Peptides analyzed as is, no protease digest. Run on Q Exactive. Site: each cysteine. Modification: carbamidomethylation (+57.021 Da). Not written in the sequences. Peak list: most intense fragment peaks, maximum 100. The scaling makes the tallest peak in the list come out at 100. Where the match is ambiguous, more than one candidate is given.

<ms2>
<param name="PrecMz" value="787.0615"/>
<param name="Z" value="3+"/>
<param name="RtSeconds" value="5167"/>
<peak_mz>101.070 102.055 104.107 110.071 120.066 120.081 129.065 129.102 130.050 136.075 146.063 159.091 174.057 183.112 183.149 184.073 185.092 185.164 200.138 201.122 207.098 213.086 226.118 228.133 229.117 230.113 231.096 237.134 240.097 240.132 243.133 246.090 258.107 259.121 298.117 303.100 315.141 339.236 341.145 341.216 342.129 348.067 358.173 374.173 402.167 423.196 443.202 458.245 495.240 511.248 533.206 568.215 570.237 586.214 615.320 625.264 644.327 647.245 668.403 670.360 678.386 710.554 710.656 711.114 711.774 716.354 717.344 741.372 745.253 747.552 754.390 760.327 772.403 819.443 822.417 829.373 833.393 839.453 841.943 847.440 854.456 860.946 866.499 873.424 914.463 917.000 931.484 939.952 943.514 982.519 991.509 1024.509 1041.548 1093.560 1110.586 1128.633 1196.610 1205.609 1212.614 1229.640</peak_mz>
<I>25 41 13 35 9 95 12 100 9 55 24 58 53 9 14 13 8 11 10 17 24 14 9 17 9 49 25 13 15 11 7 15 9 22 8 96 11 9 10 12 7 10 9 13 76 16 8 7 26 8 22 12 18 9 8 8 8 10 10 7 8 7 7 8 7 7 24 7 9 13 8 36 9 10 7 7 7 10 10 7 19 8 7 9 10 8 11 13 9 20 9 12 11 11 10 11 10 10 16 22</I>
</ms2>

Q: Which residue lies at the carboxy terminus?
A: The residue is threonine (T).

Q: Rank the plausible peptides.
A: (ac)-MEVMNLIEQPIKVTEWQQT (confidence 0.99)

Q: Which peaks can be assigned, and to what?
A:
303.100,b(2)
402.167,b(3)
159.091,Imm-W
174.057,b(1)
230.113,y(2)-H2O
102.055,y(1)-H2O
760.327,b(6)
101.070,Imm-Q
231.096,y(2)-NH3
146.063,a(1)
1229.640,y(10)
533.206,b(4)
1212.614,y(10)-NH3
374.173,a(3)
341.216,NLI internal
1093.560,y(18)++
647.245,b(5)
120.066,y(1)
339.236,PIK internal
358.173,y(3)-H2O
873.424,b(7)
443.202,WQQ internal
615.320,y(10)++
670.360,y(11)-H2O++

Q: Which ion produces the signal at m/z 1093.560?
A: The identity of the m/z 1093.560 peak is y(18)++: the last 18 residues (EVMNLIEQPIKVTEWQQT), charge 2+.

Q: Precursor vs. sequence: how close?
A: m/z calculated: 787.0606. Resulting error: +1.2 ppm.

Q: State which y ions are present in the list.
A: y1, y10 and y18.

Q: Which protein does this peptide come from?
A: Junction plakoglobin (Jup, Q02257), residues 1 to 19.